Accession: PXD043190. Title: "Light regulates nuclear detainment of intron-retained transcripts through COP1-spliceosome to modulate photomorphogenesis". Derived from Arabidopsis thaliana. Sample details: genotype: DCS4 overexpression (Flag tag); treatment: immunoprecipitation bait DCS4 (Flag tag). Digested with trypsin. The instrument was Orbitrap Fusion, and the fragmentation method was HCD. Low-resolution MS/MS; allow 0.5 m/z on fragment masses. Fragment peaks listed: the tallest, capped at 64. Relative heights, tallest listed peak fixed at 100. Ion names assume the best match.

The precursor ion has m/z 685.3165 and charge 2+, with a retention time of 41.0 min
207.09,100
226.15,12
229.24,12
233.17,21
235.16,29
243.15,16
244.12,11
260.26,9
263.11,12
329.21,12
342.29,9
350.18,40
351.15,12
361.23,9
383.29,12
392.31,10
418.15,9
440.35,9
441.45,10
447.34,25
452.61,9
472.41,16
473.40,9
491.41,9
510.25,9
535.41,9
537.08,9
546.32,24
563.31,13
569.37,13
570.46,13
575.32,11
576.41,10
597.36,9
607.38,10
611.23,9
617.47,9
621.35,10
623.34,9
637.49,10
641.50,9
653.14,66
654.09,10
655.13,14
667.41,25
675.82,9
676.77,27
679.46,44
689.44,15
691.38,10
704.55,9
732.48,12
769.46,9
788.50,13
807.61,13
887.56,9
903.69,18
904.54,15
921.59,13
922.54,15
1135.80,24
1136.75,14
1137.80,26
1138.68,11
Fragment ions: 207.09 [a(2)]; 679.46 [y(6)]; 350.18 [b(3)]; 235.16 [b(2)]; 1137.80 [b(10)]; 546.32 [b(5)-NH3]; 1135.80 [y(10)]; 233.17 [y(2)]; 1136.75 [y(10) 13C]; 921.59 [y(8)]; 563.31 [b(5)]; 788.50 [b(7)]; 807.61 [y(7)]; 351.15 [b(3) 13C]; 1138.68 [b(10) 13C]; 691.38 [b(6)]; 535.41 [a(5)]
ID: SFDVNKPGYEVD - near certain, 99%
Calculated monoisotopic mass: 1368.6198 Da
Precursor mass error: -1.0 ppm
Matched intensity: 40%
Bond coverage: 7 of 11
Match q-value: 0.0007